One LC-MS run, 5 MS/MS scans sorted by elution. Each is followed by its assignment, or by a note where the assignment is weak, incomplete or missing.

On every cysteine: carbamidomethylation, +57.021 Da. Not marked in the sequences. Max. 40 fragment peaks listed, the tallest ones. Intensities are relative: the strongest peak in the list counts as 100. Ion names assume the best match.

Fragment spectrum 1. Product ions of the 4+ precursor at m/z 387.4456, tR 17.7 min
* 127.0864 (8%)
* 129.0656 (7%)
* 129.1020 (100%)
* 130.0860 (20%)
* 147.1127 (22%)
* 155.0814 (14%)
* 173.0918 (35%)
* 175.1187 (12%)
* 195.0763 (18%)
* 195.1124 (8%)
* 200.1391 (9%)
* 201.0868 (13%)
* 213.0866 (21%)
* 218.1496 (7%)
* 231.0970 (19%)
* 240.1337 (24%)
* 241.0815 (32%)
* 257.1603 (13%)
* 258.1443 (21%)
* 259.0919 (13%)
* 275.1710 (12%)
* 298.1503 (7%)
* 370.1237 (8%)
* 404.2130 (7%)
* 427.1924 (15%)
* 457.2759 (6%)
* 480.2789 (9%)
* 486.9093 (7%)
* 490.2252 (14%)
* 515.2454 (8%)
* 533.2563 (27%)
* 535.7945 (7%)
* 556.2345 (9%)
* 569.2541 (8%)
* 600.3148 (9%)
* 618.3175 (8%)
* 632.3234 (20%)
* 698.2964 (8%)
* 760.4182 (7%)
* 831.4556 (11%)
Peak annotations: y1 +K 147.1127, y2 +Q 275.1710, y3 +E 404.2130, y4 +E 533.2563, y5 +V 632.3234, y6 +K 760.4182, y7 +A 831.4556, y8^2+ +K 480.2789, b2 +AE 201.0868, y1-18 129.1020, y1-17 130.0860, y2-18 257.1603, y2-17 258.1443, y4-18 515.2454, y9-18^2+ 535.7945, y10-18^2+ 600.3148, b6-18 698.2964, a2 173.0918, int(EKAK) 457.2759
Candidate: AEEEEKAKVEEQK
Conf.: high, 99%
Monoisotopic mass: 1545.7522 Da; Precursor error: +0.7 ppm; Bonds covered: 9 of 12; Order not shown by the fragments: A1-E2

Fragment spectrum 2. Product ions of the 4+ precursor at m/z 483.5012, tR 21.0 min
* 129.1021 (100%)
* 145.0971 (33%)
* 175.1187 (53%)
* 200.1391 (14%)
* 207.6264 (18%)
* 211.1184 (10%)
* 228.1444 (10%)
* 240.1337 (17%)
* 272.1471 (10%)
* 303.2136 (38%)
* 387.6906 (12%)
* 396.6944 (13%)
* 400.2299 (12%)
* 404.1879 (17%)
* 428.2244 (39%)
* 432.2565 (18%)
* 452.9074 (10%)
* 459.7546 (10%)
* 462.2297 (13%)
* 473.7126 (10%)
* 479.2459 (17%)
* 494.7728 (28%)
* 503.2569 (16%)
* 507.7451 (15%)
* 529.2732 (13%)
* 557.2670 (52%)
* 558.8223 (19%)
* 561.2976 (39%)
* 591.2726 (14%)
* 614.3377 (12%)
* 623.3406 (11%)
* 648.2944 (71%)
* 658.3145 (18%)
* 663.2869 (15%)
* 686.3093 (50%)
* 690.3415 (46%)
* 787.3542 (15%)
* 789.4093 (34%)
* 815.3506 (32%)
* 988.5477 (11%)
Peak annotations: y1 +R 175.1187, y2 +K 303.2136, y3 +Q(deam) 432.2565, y4 +E 561.2976, y5 +E 690.3415, y6 +V 789.4093, y8 +AK 988.5477, y8^2+ 494.7728, y9^2+ +K 558.8223, y10^2+ +E 623.3406, b2 +AR 228.1444, b4 +AE 428.2244, b5 +E 557.2670, b6 +E 686.3093, b7 +E 815.3506, b9^2+ +KA 507.7451, y4-18^2+ 272.1471, y10-18^2+ 614.3377, b2-17 211.1184, a4 400.2299, a5 529.2732, a6 658.3145, a7 787.3542, precursor-17^4+ 479.2459, int(KA) 200.1391
Candidate: ARAEEEEKAKVEEQ(deam)KR
Conf.: high, 99%
Monoisotopic mass: 1929.9756 Da; Precursor error: +0.1 ppm; Bonds covered: 13 of 15; Order not shown by the fragments: A1-R2, A3-E4

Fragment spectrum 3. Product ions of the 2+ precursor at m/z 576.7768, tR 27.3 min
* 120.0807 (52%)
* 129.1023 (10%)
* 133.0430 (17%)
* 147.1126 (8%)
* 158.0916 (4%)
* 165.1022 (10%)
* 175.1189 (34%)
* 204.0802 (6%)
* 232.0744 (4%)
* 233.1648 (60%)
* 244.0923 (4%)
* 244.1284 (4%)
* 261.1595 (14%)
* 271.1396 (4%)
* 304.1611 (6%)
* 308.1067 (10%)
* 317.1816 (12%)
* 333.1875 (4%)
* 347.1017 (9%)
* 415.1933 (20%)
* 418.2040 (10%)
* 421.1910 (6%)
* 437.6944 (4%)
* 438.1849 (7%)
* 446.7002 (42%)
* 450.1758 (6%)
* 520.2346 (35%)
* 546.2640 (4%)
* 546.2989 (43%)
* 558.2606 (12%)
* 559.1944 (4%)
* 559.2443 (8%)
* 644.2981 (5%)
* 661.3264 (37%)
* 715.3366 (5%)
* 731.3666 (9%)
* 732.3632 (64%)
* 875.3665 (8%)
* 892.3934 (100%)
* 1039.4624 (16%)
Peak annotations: y1 +R 175.1189, y2 +E 304.1611, y3 +N 418.2040, y4 +K 546.2989, y5 +D 661.3264, y6 +A 732.3632, y7 +C 892.3934, y7^2+ 446.7002, y8 +F 1039.4624, y8^2+ 520.2346, b2 +LF 261.1595, b3 +C 421.1910, y1-17 158.0916, y5-17 644.2981, y6-17 715.3366, y7-17 875.3665, y7-18^2+ 437.6944, y7-17^2+ 438.1849, a2 233.1648, int(CA-28) 204.0802, int(CA) 232.0744, int(NE) 244.0923, int(DK) 244.1284, int(FC) 308.1067, int(CAD) 347.1017, imm F 120.0807, imm C(cam) 133.0430
Candidate: LFCADKNER
Conf.: high, 99%
Monoisotopic mass: 1151.5393 Da; Precursor error: -0.3 ppm; Bonds covered: 8 of 8; Order not shown by the fragments: none

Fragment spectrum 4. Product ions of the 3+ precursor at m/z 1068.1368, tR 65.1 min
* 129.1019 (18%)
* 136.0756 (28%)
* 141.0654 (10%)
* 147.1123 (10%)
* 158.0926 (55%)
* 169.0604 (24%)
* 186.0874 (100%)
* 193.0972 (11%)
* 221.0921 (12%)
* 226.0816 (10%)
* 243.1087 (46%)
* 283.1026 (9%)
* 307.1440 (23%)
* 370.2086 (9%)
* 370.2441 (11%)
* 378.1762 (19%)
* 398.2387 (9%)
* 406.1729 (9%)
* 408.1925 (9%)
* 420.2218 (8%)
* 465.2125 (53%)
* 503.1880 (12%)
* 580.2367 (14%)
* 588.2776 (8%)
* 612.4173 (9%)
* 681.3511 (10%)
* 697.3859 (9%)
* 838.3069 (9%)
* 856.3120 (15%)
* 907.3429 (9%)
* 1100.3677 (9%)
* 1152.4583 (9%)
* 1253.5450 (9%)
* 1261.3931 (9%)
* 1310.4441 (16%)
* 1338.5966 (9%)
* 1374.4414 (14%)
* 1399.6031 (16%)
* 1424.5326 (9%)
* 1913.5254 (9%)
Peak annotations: y1 +K 147.1123, y2 +C 307.1440, y3 +T 408.1925, y4 +G 465.2125, y5 +D 580.2367, y7 +M(ox)E 856.3120, y9 +ED 1100.3677, y11 +NC 1374.4414, b2 +NA 186.0874, b3 +G 243.1087, b4 +Y 406.1729, y1-18 129.1019, y7-18 838.3069, y8-64 907.3429, b2-17 169.0604, b3-17 226.0816, b6-17 503.1880, a2 158.0926, a4 378.1762, int(GY-28) 193.0972, int(GY) 221.0921, int(GPSK) 370.2086, imm Y 136.0756
Candidate: NAGYGGLGLSIEGPSKVDINCEDM(ox)EDGTCK
Conf.: fairly high, 90%
Monoisotopic mass: 3201.3900 Da; Precursor error: -0.5 ppm; Bonds covered: 11 of 29; Order not shown by the fragments: N1-A2, G5-I19, N20-C21, E22-D23, M24-E25

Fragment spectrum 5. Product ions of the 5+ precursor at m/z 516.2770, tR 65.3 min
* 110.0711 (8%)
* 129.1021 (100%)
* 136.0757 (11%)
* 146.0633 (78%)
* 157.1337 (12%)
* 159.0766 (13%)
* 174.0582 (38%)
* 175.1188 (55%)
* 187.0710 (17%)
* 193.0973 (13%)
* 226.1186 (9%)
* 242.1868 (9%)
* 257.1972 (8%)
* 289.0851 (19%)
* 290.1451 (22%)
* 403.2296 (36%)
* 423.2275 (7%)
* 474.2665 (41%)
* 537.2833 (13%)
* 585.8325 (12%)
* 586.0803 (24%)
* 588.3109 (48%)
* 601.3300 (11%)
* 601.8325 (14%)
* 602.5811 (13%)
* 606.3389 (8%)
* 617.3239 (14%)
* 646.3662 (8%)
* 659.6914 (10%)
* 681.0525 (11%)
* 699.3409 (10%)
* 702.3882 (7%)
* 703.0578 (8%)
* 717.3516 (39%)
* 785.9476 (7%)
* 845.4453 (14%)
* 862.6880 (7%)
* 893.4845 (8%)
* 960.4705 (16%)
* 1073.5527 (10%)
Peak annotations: y1 +R 175.1188, y2 +D 290.1451, y3 +L 403.2296, y4 +A 474.2665, y5 +N 588.3109, y6 +E 717.3516, y7 +K 845.4453, y7^2+ 423.2275, y8 +D 960.4705, y9 +L 1073.5527, y9^2+ 537.2833, y10^2+ +K 601.3300, y16^3+ 659.6914, y17^3+ +K 702.3882, b1 +(ac)-M 174.0582, b2 +D 289.0851, y6-18 699.3409, a1 146.0633, int(DA-28) 159.0766, int(DA) 187.0710, int(IK) 242.1868, int(KK) 257.1972, y10^2+ isotope 601.8325
Candidate: (ac)-MDAIKKKMQM(ox)LKLDKENALDR
Conf.: low, 50%
Could also be: (ac)-MDAIKKKM(ox)QMLKLDKENALDR (low, 45%)
Too few site-determining ions to place the modification firmly.

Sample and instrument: The sample is from Homo sapiens. Sample conditions: clinical group: histologically normal; time: adult; material: gallbladder; extract: basic reversed-phase peptide fractionation; method: basic reversed-phase fractionation, LTQ Orbitrap Elite; fraction: 07. The protein sample was treated with trypsin for digestion. Ions fragmented via HCD.